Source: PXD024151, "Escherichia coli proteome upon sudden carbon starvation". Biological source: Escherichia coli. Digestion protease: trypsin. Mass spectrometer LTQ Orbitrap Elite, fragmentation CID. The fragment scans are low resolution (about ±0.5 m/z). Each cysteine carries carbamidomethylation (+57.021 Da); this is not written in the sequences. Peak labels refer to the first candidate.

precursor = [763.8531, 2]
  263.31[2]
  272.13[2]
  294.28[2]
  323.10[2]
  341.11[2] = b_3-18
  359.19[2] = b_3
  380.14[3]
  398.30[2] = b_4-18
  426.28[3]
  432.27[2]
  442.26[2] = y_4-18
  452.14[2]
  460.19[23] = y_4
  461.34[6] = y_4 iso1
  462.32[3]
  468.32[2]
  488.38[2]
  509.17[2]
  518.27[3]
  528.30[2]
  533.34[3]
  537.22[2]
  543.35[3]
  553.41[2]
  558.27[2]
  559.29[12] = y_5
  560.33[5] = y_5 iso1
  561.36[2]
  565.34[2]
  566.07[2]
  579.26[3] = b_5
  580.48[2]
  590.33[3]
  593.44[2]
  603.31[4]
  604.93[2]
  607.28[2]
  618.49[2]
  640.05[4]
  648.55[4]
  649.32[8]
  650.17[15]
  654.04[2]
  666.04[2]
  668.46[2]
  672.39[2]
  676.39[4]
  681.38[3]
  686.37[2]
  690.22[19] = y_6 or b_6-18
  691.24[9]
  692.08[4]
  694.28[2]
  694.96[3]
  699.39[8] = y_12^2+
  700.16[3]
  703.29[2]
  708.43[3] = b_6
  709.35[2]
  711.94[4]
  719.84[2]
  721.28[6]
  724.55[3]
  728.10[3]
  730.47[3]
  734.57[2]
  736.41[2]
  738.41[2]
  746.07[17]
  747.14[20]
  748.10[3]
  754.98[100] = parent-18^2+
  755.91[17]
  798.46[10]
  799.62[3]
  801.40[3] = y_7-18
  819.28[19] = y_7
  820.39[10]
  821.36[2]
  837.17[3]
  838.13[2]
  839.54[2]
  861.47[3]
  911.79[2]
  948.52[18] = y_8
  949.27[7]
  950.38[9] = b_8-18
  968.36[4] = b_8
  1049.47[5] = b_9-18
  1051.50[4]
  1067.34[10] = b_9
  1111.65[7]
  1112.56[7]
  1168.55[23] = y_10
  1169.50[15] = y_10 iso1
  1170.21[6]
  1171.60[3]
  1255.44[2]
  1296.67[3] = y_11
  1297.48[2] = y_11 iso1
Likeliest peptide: ETKGYEEMVNNGR (very strong)
Mods: none | Formula: C62H99N19O24S | Precursor error: +5.6 ppm | Bonds covered: 7 of 12 | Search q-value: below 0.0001 | Protein: Protein GlcG (glcG, P0AEQ1) | Location: 71-83 | Observed mass: 1525.692 Da